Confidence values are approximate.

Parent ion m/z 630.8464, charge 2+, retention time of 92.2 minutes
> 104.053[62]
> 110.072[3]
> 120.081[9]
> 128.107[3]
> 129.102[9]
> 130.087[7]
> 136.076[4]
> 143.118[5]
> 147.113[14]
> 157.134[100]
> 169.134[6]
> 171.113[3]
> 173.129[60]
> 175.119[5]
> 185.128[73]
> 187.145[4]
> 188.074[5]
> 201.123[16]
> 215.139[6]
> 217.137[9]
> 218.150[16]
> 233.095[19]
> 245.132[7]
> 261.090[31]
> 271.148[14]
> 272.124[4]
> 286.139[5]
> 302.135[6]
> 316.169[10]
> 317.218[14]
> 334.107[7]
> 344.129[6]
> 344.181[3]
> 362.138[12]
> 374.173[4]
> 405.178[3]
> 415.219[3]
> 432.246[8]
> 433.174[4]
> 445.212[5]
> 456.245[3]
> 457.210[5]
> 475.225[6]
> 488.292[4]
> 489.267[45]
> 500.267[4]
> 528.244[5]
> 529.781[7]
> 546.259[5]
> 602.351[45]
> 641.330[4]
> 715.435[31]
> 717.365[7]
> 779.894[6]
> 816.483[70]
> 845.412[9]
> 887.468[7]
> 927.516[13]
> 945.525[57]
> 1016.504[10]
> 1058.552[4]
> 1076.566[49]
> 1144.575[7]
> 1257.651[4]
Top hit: ALMETLLGDVAK, 0.99
Modified residues: none
Monoisotopic mass: 1259.6795 Da
Error: -1.0 ppm
Cleavages seen: 10 of 11
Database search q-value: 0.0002
Residues the ladder does not order: A1-L2
Annotation:
- 147.11: y1 +K
- 218.15: y2 +A
- 317.22: y3 +V
- 432.25: y4 +D
- 489.27: y5 +G
- 602.35: y6 +L
- 715.44: y7 +L
- 816.48: y8 +T
- 945.53: y9 +E
- 1076.57: y10 +M
- 185.13: b2 +AL
- 316.17: b3 +M
- 445.21: b4 +E
- 546.26: b5 +T
- 129.10: y1-H2O
- 130.09: y1-NH3
- 201.12: y2-NH3
- 415.22: y4-NH3
- 927.52: y9-H2O
- 1058.55: y10-H2O
- 529.78: y10-H2O(2+)
- 528.24: b5-H2O
- 641.33: b6-H2O
- 157.13: a2
- 143.12: internal-LG-CO
- 171.11: internal-LG
- 187.15: internal-TL-CO
- 215.14: internal-TL
- 217.14: internal-LM-CO
- 233.10: internal-ME-CO
- 245.13: internal-LM
- 261.09: internal-ME
- 272.12: internal-GDV
- 286.14: internal-LGD
- 344.13: internal-MET-H2O
- 344.18: internal-ETL
- 362.14: internal-MET
- 374.17: internal-LME
- 475.23: internal-LMET
- 104.05: imm(M)
Looks chimeric with: SIMSDVLQEAVNDANRK, charge 3, m/z 630.65; its peaks: y4 488.29, y6 717.37, y8 887.47, y10 1144.58, y11 1257.65

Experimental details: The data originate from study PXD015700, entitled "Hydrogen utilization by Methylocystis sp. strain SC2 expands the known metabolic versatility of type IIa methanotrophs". Sampled organism(s): Methylocystis hydrogenophila. Cell pellets lysed by sonication in 2% sodium deoxycholate with TCEP at 95 °C, alkylated with iodoacetamide, digested with LysC and trypsin, SDC removed with TFA, C18 desalted; label-free LC-MS/MS on Q Exactive. Sample conditions: strain: SC2; material: cells. The proteins had been digested by trypsin. Data were collected on Q Exactive.